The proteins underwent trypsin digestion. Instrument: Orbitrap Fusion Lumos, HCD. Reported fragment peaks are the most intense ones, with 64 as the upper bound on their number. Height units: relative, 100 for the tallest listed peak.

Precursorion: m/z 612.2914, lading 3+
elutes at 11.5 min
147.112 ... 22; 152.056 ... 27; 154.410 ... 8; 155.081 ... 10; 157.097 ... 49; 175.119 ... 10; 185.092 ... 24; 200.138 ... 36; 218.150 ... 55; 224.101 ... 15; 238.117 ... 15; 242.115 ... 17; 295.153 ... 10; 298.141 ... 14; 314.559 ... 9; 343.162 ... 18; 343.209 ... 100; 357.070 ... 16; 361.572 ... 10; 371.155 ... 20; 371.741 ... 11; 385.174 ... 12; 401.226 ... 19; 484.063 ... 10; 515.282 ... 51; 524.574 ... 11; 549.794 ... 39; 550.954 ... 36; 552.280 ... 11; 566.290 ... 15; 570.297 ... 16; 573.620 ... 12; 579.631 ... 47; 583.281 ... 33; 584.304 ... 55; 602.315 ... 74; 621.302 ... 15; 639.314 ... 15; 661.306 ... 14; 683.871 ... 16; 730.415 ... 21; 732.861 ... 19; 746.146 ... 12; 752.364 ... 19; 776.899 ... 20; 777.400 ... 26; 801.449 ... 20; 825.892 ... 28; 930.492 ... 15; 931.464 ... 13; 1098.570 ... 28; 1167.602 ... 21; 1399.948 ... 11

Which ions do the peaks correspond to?
y1 +K at 147.112 | y2 +A at 218.150 | y5 +PAE at 515.282 | y6 +S at 602.315 | y7 +K at 730.415 | y8 +A at 801.449 | y8^2 at 401.226 | y9 +E at 930.492 | y11 +PA at 1098.570 | y11^2 at 549.794 | y14^2 +AKS(+79.97) at 732.861 | y16^2 +GE at 825.892 | y17^3 +P at 583.281 | b2 +SP at 185.092 | b3 +G at 242.115 | b4 +E at 371.155 | b6 +AK at 570.297 | y2-H2O at 200.138 | y6-H2O at 584.304 | y12-H3PO4 at 1167.602 | y14-H3PO4^2 at 683.871 | y16-H3PO4^2 at 776.899 | b3-H2O at 224.101 | b6-H2O at 552.280 | b7-H3PO4 at 639.314 | a2 at 157.097 | a4 at 343.162 | prec-H3PO4^3 at 579.631 | internal-PG at 155.081 | internal-PAE at 298.141 | internal-SPAE at 385.174 | y16-H3PO4^2 13C at 777.400

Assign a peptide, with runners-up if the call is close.
SPGEAKS(+79.97)PAEAKSPAEAK, probability 99%